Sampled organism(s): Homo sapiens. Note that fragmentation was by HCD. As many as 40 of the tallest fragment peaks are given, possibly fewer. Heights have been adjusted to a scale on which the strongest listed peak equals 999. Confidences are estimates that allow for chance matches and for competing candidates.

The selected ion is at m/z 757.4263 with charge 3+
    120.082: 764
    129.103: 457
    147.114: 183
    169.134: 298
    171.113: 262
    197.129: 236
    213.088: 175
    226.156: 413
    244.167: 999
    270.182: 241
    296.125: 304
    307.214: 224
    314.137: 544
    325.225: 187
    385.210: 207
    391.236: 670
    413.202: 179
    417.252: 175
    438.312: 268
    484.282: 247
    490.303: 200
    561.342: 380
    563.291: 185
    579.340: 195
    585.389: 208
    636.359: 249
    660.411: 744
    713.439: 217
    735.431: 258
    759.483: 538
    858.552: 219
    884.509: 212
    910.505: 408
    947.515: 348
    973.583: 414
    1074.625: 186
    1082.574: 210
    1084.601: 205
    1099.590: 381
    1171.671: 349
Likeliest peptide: KPVLFQGNTNPTDVVVAVFPK, probability 99%
Molecular formula: C106H168N26O29
Monoisotopic mass: 2269.2471 Da
Matched intensity: 80%
Cleavages seen: 16 of 20
Source protein: Neuropilin-1 (NRP1, O14786)
Position in protein: 377-397
Measured neutral mass: 2269.257 Da
Residues whose order the peaks leave open: K1-P2, F5-Q6, G7-N8, T9-N10
Labelled peaks:
* 120.082 = F immonium
* 129.103 = y1-H2O
* 147.114 = y1
* 169.134 = internal-PV-CO
* 171.113 = internal-VA
* 197.129 = internal-PV
* 226.156 = b2
* 244.167 = y2
* 270.182 = internal-VVA
* 296.125 = internal-PTD-H2O
* 307.214 = b3-H2O
* 314.137 = internal-PTD
* 325.225 = b3
* 391.236 = y3
* 413.202 = internal-PTDV
* 417.252 = internal-VAVF
* 438.312 = b4
* 490.303 = y4
* 561.342 = y5
* 660.411 = y6
* 713.439 = b6
* 759.483 = y7
* 858.552 = y8
* 884.509 = b8
* 973.583 = y9
* 1074.625 = y10
* 1082.574 = b10-NH3
* 1099.590 = b10
* 1171.671 = y11